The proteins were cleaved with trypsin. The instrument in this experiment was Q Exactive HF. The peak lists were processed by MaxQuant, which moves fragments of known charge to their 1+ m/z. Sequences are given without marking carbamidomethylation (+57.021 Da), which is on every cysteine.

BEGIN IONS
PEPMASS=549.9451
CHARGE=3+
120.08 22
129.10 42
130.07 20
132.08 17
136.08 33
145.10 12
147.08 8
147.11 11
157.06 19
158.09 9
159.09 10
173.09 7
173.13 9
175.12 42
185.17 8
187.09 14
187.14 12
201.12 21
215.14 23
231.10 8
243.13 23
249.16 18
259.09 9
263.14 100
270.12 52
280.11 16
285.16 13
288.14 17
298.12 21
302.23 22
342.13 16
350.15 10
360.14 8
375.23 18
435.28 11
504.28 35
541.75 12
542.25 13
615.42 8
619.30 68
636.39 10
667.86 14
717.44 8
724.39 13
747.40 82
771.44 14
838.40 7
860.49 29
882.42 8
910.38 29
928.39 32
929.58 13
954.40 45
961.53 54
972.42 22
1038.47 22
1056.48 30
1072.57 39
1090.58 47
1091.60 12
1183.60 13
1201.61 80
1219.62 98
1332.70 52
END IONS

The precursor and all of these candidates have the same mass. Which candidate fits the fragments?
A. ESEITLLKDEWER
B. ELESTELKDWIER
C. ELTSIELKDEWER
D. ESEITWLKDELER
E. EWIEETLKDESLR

E, EWIEETLKDESLR. b and y ion matches: 1 for A, 2 for B, 2 for C, 1 for D and 10 for E.

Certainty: 0.99
Peak identities: y(1)-17 = 158.09, W immonium = 159.09, internal SL-28 = 173.13, y(1) = 175.12, internal TL-28 = 187.14, internal SL = 201.12, internal TL = 215.14, internal ET = 231.10, internal IE = 243.13, internal EE = 259.09, a(2) = 288.14, b(2)-18 = 298.12, internal EET-18 = 342.13, internal EET = 360.14, y(3) = 375.23, y(4) = 504.28, y(5) = 619.30, y(6) = 747.40, y(7) = 860.49, y(8) = 961.53, y(9)-18 = 1072.57, y(9) = 1090.58, y(10)-18 = 1201.61, y(10) = 1219.62, y(11) = 1332.70